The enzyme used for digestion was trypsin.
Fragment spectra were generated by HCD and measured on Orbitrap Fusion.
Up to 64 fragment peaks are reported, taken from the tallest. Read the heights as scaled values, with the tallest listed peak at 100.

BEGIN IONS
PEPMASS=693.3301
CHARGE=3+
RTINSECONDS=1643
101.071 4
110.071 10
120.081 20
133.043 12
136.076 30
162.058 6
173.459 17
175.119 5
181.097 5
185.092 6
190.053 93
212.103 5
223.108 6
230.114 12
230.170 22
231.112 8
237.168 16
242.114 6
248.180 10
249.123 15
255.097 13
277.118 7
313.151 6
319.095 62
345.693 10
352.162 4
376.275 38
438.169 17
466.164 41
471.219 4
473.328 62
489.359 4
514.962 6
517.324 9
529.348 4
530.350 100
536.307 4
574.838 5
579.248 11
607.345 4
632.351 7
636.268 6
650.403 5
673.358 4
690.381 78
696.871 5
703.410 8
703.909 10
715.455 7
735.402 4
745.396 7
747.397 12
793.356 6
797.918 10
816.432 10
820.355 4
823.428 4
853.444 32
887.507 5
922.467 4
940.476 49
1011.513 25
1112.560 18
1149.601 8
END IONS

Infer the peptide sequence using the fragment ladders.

The precursor at m/z 693.3301, charge 3+, has a neutral mass of 2076.968 Da.

The y ladder begins at 19.018 (water plus a proton) and is read from the C-terminus:
y1 376.275: +357.257 = K(+229.16)
y2 473.328: +97.053 = P
y3 530.350: +57.022 = G
y4 690.381: +160.031 = C(+57.02)
y5 853.444: +163.063 = Y
y6 940.476: +87.032 = S
y7 1011.513: +71.037 = A
y8 1112.560: +101.047 = T
From the last y ion up to MH+: 965.42 = an unread stretch

Reading from the N-terminal end, the b series starts at a proton (1.007):
b1 190.053: +189.046 = M(+15.99) with the terminal +42.01
b2 319.095: +129.042 = E
b3 466.164: +147.069 = F
b4 579.248: +113.084 = L/I
b5 636.268: +57.020 = G

Between the cleavages of b 636.268 and y 1112.560, by the precursor mass: 330.16 = an unread stretch

The steps fix (ac)-M(ox)EFLG[330.16]TASYC(cam)GPK(tmt), where a mass stands for residues that they leave open. Mass does not tell L from I, so L stands for either.

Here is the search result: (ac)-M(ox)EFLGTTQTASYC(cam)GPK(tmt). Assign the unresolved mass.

TTQ accounts for the 330.16 gap (calc. 330.154).
The whole peptide comes to 2076.970 Da, against 2076.968 measured.

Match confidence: 0.99
Identified fragments: y1 (376.275), y2 (473.328), y2 2+ (237.168), y3 (530.350), y4 (690.381), y4 2+ (345.693), y5 (853.444), y6 (940.476), y7 (1011.513), y8 (1112.560), b1 (190.053), b2 (319.095), b3 (466.164), b4 (579.248), b5 (636.268), y4-NH3 (673.358), y6-H2O (922.467), b2-CH4SO (255.097), b7-H2O (820.355), a1 (162.058), a3 (438.169), int TQ-H2O (212.103), int TQ (230.114), int EF-CO (249.123), int EF (277.118), imm Q (101.071), imm F (120.081), imm C(cam) (133.043), imm Y (136.076), whole tag (230.170)